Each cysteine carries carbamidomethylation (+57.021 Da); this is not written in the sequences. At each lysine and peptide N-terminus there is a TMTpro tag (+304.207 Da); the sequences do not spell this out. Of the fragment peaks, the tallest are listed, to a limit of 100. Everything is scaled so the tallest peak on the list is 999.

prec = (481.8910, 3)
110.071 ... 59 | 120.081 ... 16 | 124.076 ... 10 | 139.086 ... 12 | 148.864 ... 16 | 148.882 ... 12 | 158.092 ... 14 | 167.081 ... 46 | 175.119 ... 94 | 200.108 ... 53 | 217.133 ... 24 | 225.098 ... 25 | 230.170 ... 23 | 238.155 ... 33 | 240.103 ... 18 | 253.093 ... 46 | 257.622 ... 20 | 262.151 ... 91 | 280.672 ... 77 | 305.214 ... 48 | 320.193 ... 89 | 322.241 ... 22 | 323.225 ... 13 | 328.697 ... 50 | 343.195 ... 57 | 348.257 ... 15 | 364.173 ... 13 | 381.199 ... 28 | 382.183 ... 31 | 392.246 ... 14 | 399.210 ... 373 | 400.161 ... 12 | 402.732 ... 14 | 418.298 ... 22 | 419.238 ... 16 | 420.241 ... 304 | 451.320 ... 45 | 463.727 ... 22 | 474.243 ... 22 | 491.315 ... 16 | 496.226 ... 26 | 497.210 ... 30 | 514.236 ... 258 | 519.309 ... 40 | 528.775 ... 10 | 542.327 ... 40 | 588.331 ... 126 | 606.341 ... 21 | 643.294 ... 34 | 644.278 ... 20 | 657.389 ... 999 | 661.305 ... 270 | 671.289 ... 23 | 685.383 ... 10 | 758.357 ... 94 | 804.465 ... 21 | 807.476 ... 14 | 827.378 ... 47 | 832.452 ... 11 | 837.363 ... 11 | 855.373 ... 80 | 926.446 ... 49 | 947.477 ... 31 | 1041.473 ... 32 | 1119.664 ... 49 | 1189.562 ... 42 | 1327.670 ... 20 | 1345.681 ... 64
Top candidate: DVS[Phospho]PFDHSR
Confidence: confident
Also possible: none
Modified residues: phosphorylation on S3; Molecular formula: C53[13C]7H92N15[15N]2O22P; Precursor error: -0.3 ppm; Cleavages seen: 8 of 8; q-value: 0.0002; From protein: Tyrosine-protein phosphatase non-receptor type 1 (Ptpn1, P35821); Position in protein: 48-56; Organism: Mus musculus
Fragment ions:
- y1 +R, 175.119
- y2 +S, 262.151
- y3 +H, 399.210
- y3 2+, 200.108
- y4 +D, 514.236
- y4 2+, 257.622
- y5 +F, 661.305
- y6 +P, 758.357
- b1 +D, 420.241
- b2 +V, 519.309
- y1-NH3, 158.092
- y3-H2O, 381.199
- y3-NH3, 382.183
- y4-H2O, 496.226
- y4-NH3, 497.210
- y5-H2O, 643.294
- y5-NH3, 644.278
- y7-H3PO4, 827.378
- y8-H3PO4, 926.446
- y8-H3PO4 2+, 463.727
- b3-H3PO4, 588.331
- b4-H3PO4, 685.383
- b5-H3PO4, 832.452
- b6-H3PO4, 947.477
- a1, 392.246
- a2, 491.315
- int(HS), 225.098
- int(DH), 253.093
- int(FDH), 400.161
- imm(H), 110.071
- imm(F), 120.081
- whole tag, 305.214

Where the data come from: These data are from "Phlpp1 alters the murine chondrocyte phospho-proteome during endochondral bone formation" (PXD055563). The sample under study is from Mus musculus. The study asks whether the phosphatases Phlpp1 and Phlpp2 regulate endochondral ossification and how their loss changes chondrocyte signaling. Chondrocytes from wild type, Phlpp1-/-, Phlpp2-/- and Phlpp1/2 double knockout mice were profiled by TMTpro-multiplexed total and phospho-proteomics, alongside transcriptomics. Recorded for this sample: material: chondrocytes; extract: phosphopeptide enriched (Fe-NTA); fraction: 08. Digestion of the proteins employed trypsin. The experiment used Orbitrap Fusion Lumos as its mass spectrometer.